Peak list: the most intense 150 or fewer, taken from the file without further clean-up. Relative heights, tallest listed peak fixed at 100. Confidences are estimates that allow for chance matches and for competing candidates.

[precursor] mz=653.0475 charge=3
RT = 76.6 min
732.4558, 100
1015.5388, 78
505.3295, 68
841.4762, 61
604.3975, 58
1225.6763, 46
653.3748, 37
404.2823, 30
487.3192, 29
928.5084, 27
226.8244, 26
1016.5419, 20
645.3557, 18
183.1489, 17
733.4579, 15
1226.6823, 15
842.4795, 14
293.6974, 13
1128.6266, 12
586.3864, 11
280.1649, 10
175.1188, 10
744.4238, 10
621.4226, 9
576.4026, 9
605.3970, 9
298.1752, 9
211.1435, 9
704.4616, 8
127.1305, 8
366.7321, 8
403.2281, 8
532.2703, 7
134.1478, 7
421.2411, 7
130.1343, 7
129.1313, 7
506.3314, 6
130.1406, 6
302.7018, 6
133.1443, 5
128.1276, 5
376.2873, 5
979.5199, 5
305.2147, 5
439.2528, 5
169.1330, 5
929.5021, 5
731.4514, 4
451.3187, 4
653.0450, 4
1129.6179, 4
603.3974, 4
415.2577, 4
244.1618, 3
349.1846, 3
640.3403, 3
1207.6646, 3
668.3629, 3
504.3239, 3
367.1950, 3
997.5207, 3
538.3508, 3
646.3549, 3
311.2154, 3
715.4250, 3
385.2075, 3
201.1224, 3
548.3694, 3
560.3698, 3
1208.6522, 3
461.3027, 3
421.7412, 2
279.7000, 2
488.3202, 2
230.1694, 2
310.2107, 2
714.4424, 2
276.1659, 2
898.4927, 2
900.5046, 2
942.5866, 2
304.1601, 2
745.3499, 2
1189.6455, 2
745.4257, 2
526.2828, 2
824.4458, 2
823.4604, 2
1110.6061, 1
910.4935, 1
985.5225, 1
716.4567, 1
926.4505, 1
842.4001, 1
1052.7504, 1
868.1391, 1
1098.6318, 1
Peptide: (tmtpro)-VTVQPLSSPVLEVER [99%]
Modified residues: a TMTpro tag on the N-terminus; Elemental formula: C81[13C]7H150N20[15N]2O27; Precursor mass error: -0.5 ppm; Explained intensity: 82%; Cleavages seen: 14 of 14; Stretches of unproven order: none
Peak annotations: reporter ion (127.1305), reporter ion (128.1276), reporter ion (129.1313), reporter ion (130.1343), reporter ion (130.1406), reporter ion (133.1443), reporter ion (134.1478), y1 (175.1188), internal-PL-CO (183.1489), internal-TV (201.1224), internal-PL (211.1435), internal-PLS-H2O (280.1649), internal-PLS (298.1752), y2 (304.1601), whole tag (305.2147), internal-PVL (310.2107), a1 (376.2873), internal-PLSS (385.2075), y3 (403.2281), b1 (404.2823), y7++ (421.2411), y7++ isotope (421.7412), internal-PVLE (439.2528), b2-H2O (487.3192), b2-H2O isotope (488.3202), b2 (505.3295), b2 isotope (506.3314), y4 (532.2703), a3 (576.4026), b3-H2O (586.3864), b3 (604.3975), b3 isotope (605.3970), y5 (645.3557), y5 isotope (646.3549), precursor+++ (653.0450), y12-H2O++ (668.3629), a4 (704.4616), b4-H2O (714.4424), b4-NH3 (715.4250), b4 (732.4558), b4 isotope (733.4579), y6 (744.4238), y6 isotope (745.4257), y7-H2O (823.4604), y7-NH3 (824.4458), y7 (841.4762), y7 isotope (842.4795), y8-H2O (910.4935), y8 (928.5084), b6 (942.5866), y9-H2O (997.5207), y9 (1015.5388), y9 isotope (1016.5419), y10-H2O (1110.6061), y10 (1128.6266), y11-H2O (1207.6646), y11-NH3 (1208.6522), y11 (1225.6763), y11 isotope (1226.6823)

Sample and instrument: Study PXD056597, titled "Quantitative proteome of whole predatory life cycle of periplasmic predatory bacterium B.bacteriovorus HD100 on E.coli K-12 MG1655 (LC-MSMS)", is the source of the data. The sample derives from Bdellovibrio bacteriovorus HD100. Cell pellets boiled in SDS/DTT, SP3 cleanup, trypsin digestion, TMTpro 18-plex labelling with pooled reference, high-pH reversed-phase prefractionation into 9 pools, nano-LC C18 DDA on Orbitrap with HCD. Sample details: strain: HD100 and K-12 MG1655; material: cell pellet; genotype: wild type; medium: Ca/HEPES buffer. Digestion protease: trypsin. MS instrument: Orbitrap Fusion Lumos.